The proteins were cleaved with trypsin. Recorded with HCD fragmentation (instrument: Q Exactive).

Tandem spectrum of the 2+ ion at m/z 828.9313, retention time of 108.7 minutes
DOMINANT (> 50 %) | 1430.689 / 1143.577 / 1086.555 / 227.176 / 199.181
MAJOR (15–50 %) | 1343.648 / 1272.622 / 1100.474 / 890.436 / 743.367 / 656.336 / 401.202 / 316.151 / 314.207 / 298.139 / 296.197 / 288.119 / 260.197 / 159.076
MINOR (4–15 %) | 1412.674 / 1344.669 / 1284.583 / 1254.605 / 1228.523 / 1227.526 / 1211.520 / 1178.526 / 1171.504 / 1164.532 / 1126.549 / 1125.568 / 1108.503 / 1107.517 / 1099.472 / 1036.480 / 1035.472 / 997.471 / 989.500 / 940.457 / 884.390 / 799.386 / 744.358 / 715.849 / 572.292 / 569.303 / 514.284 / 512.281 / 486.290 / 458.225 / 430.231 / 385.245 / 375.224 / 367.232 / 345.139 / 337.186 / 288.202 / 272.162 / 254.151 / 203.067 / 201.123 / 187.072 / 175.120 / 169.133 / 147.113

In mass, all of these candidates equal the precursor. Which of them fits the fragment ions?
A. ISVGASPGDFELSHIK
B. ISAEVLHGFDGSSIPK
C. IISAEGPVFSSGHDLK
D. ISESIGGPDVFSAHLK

Option C, IISAEGPVFSSGHDLK.

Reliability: high, 99%
Peak labels:
199.181,a2+
1143.577,y11+
1430.689,y14+
1086.555,y10+
227.176,b2+
890.436,y8+
743.367,y7+
1272.622,y12+
159.076,int(SA)
314.207,b3+
288.119,int(SAE)
656.336,y6+
260.197,y2+
401.202,int(ISAE)
296.197,b3-H2O+
1343.648,y13+
367.232,b4-H2O+
572.292,y11++
147.113,y1+
254.151,int(GPV)
1254.605,y12-H2O+
345.139,int(SAEG)
569.303,y5+
187.072,int(EG)
201.123,int(IS)
514.284,b5+
1125.568,y11-H2O+
512.281,y4+
375.224,y3+
715.849,y14++
1126.549,y11-NH3+
989.500,y9+
486.290,a5+
385.245,b4+
1412.674,y14-H2O+
272.162,int(ISA)